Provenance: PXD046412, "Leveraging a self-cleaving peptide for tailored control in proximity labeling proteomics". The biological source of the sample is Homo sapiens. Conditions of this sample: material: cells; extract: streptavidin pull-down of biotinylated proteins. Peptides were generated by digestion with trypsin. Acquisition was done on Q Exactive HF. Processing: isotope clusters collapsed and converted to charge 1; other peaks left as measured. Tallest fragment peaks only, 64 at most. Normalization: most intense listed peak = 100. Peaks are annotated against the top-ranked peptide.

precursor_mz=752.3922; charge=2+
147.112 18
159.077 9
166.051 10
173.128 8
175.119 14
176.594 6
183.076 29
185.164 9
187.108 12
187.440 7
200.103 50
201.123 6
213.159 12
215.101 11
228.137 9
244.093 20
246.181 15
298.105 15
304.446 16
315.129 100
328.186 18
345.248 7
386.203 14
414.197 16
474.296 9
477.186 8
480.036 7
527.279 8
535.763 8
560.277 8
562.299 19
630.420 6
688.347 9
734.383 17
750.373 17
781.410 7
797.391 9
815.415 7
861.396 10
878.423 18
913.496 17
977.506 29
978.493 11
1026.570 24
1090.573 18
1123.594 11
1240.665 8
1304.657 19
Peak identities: [(147.11, "y1 +K"), (246.18, "y2 +V"), (345.25, "y3 +V"), (474.30, "y4 +E"), (750.37, "y6 +EM(+15.99)"), (878.42, "y7 +Q"), (977.51, "y8 +V"), (1090.57, "y9 +L"), (1304.66, "y11 +DV"), (200.10, "b2 +AQ"), (315.13, "b3 +D"), (414.20, "b4 +V"), (527.28, "b5 +L"), (861.40, "y7-NH3"), (913.50, "y8-CH4SO"), (183.08, "b2-NH3"), (298.11, "b3-NH3"), (386.20, "a4"), (185.16, "int. VL-CO"), (187.11, "int. DV-CO"), (213.16, "int. VL"), (215.10, "int. DV"), (244.09, "int. QD"), (328.19, "int. DVL")]
Sequences that fit:
1. AQDVLVQEM(+15.99)EVVK 99%
Mods: oxidation on M9
Molecular formula: C64H110N16O23S
Theoretical neutral mass: 1502.7650 Da
Precursor mass error: +3.2 ppm
Bond coverage: 10 of 12
Protein: Cell division cycle 5-like protein (CDC5L, Q99459)
Location: 632-644
Species: Homo sapiens
Residues whose order the peaks leave open: A1-Q2, E8-M9